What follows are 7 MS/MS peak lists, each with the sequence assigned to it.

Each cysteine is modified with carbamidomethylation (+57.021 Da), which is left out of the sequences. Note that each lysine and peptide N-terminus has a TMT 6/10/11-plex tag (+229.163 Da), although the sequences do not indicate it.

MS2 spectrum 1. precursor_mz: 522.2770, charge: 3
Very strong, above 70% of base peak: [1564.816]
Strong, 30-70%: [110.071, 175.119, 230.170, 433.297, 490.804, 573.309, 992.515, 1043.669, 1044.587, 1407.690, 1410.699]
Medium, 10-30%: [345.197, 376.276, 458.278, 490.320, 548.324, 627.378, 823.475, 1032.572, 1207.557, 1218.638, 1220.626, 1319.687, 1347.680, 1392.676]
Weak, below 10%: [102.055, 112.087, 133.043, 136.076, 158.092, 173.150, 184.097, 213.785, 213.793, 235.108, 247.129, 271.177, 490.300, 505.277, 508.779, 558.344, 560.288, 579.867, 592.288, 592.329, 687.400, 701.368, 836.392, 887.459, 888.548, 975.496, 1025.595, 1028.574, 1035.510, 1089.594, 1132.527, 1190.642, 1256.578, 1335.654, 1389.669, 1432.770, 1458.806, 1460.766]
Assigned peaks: y1 376.276 | y2 433.297 | y3 548.324 | y6 992.515 | y8 1220.626 | b1 345.197 | b2 458.278 | b3 573.309 | b4 701.368 | b7 1132.527 | y4-NH3 687.400 | y6-NH3 975.496 | p 1564.816 | Imm-R-NH3 112.087 | Imm-C(cam) 133.043 | intact tag 230.170
Interpretation: DLDQCRDGK
Confidence: 0.99
Modifications: only the fixed ones; Error: +0.7 ppm; From protein: Protein S100-A10 (S100A10, P60903)

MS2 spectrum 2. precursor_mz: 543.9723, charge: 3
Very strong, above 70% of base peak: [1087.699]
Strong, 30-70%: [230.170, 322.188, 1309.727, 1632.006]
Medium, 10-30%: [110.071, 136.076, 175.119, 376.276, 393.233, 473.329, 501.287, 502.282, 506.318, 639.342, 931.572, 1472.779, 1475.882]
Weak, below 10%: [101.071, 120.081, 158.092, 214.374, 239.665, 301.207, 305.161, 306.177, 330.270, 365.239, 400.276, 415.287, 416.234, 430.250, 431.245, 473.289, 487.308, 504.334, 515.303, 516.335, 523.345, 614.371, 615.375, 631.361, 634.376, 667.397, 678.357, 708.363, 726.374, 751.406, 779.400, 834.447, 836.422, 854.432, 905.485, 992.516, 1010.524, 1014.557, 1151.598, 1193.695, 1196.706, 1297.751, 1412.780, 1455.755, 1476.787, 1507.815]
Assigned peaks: y1 175.119 | y2 322.188 | y6 1014.557 | b1 301.207 | b2 400.276 | b3 487.308 | b7 1193.695 | y1-NH3 158.092 | y2-NH3 305.161 | Imm-F 120.081 | Imm-Y 136.076 | intact tag 230.170
Interpretation: AVSEGYKDFR
Confidence: 0.90
Modifications: only the fixed ones; Error: +1.4 ppm; From protein: Cytidine deaminase (CDA, P32320)

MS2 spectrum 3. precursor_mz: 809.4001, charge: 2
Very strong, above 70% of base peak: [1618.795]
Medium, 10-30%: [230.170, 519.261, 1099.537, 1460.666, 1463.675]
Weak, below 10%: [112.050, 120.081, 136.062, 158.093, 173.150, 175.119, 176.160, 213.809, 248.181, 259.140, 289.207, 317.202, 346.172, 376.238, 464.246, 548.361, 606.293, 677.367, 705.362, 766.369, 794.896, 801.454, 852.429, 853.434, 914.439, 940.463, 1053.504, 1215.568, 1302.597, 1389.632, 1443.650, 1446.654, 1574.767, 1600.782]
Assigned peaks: y1 175.119 | y4 464.246 | y7 766.369 | y10 1099.537 | b1 317.202 | b3 519.261 | b4 606.293 | b5 705.362 | b6 852.429 | b8 1053.504 | y1-NH3 158.093 | y2-NH3 259.140 | y3-NH3 346.172 | a1 289.207 | a2 376.238 | a5 677.367 | Imm-F 120.081 | intact tag 230.170
Interpretation: SSDSVFSNTTSTR
Confidence: 0.99
Modifications: only the fixed ones; Error: +0.7 ppm

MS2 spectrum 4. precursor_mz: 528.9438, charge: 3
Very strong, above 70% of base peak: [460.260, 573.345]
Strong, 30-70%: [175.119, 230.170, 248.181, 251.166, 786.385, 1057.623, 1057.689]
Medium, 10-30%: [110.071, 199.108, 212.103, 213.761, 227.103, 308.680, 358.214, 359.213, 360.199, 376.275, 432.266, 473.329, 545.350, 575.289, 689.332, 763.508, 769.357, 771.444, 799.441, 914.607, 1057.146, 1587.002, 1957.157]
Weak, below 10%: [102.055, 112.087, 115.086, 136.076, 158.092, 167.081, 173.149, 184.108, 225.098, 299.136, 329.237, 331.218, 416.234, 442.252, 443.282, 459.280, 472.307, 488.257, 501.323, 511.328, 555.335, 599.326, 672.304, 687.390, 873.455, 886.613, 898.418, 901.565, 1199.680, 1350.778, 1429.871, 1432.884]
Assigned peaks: y1 175.119 | y3 360.199 | y4 488.257 | y5 575.289 | y6 689.332 | y7 786.385 | b1 359.213 | b2 460.260 | b3 573.345 | b5 799.441 | y1-NH3 158.092 | y6-NH3 672.304 | y7-NH3 769.357 | b2-H2O 442.252 | b3-H2O 555.335 | a1 331.218 | a2 432.266 | a3 545.350 | a5 771.444 | PN-CO internal 184.108 | PE-CO internal 199.108 | PN internal 212.103 | PE internal 227.103 | PNS internal 299.136 | Imm-E 102.055 | Imm-R-NH3 112.087 | intact tag 230.170
Interpretation: ETLPEPNSQGQR
Confidence: 0.99
Modifications: only the fixed ones; Error: -0.7 ppm; From protein: Ubiquitin-like protein 3 (UBL3, O95164)

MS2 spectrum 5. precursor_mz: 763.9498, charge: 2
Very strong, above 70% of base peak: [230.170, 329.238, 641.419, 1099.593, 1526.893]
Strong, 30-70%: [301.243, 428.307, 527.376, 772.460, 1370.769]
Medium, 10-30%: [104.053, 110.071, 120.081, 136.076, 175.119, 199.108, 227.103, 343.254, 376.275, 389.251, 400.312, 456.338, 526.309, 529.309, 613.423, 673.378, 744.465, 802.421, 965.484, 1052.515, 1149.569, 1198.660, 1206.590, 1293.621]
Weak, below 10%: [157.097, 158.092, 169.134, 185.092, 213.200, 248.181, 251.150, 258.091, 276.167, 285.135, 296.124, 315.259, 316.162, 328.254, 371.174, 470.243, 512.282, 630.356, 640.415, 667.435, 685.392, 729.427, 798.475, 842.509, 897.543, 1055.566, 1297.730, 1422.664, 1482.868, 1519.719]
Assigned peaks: y1 175.119 | y5 529.309 | y6 630.356 | y7 729.427 | y8 842.509 | y10 1099.593 | y11 1198.660 | b1 329.238 | b2 428.307 | b4 685.392 | b5 798.475 | b6 897.543 | y1-NH3 158.092 | y3-NH3 316.162 | y5-NH3 512.282 | a1 301.243 | a2 400.312 | p 1526.893 | PCL internal 371.174 | VPCL internal 470.243 | intact tag 230.170
Interpretation: VVPCLVTPVTGR
Confidence: 0.99
Modifications: only the fixed ones; Error: -0.2 ppm; From protein: Filamin-B (FLNB, O75369)

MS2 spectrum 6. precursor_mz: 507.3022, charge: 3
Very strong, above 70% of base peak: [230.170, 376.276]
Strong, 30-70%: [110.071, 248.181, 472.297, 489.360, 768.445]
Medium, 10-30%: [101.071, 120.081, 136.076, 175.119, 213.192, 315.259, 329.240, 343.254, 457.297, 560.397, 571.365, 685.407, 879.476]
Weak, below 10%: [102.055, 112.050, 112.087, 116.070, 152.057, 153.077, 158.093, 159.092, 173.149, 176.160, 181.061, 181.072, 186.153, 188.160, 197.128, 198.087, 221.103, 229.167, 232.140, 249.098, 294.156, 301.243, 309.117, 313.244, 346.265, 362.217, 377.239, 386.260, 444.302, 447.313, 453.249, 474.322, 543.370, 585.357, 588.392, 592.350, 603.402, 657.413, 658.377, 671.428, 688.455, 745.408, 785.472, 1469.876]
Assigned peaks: y1 376.276 | y2 489.360 | y3 560.397 | y4 688.455 | b1 343.254 | b2 472.297 | b3 571.365 | b4 685.407 | y4-NH3 671.428 | b5-CH4SO 768.445 | a1 315.259 | a2 444.302 | a3 543.370 | a4 657.413 | Imm-Q 101.071 | Imm-E 102.055 | intact tag 230.170
Interpretation: LEVNM[Oxidation]QALK
Confidence: 0.99
Modifications: oxidation on M5; Error: +0.1 ppm; From protein: Myosin-11 (MYH11, P35749)

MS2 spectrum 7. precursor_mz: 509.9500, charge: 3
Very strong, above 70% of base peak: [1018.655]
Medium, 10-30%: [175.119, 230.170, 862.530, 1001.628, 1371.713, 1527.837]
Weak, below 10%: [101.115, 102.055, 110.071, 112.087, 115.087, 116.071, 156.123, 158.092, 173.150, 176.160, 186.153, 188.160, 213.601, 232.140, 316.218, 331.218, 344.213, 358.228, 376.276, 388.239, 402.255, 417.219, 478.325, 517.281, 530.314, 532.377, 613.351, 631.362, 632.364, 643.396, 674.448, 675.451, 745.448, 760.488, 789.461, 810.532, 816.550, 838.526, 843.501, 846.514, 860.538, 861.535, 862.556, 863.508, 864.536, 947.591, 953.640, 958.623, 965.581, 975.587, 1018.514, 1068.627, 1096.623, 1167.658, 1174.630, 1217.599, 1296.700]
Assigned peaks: y1 175.119 | y2 232.140 | b4 864.536 | b5 965.581 | b6 1096.623 | b7 1167.658 | b8 1296.700 | y1-NH3 158.092 | a6 1068.627 | p 1527.837 | Imm-E 102.055 | Imm-R-NH3 112.087 | intact tag 230.170
Interpretation: GKYGTMAEGR
Confidence: 0.90
Modifications: only the fixed ones; Error: +0.1 ppm; From protein: GTPase IMAP family member 5 (GIMAP5, Q96F15)

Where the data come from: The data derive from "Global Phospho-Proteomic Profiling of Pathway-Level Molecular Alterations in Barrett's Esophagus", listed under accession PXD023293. Sample from Homo sapiens. The digest was prepared with trypsin. These spectra were measured on Q Exactive HF-X. Fragments with a clear isotope pattern were recalculated as singly charged ions.